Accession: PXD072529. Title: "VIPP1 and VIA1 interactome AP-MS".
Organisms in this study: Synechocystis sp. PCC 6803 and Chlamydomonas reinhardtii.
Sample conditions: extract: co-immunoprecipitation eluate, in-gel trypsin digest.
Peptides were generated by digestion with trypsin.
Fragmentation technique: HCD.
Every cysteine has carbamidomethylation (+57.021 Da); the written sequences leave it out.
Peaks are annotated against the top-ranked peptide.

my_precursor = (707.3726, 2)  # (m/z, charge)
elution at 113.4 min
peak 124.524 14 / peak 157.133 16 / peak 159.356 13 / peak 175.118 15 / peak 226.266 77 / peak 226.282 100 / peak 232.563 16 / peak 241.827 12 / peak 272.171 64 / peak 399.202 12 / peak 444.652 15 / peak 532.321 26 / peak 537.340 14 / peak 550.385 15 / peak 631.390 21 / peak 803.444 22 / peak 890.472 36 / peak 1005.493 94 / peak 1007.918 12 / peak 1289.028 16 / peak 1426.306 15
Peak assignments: 175.118 -> y1, 272.171 -> y2, 532.321 -> y4, 631.390 -> y5, 803.444 -> y7, 890.472 -> y8, 1005.493 -> y9
Match: [-17.0265]-QIAIDSGDVFIPR
Confidence: 0.99
PTMs: cyclisation to pyroglutamate on the N-terminus
Elemental formula: C64H100N16O20
Calculated mass: 1412.7300 Da
Precursor mass error: +0.5 ppm
Intensity explained: 44%
Taxon: Chlamydomonas reinhardtii
Measured neutral mass: 1412.731 Da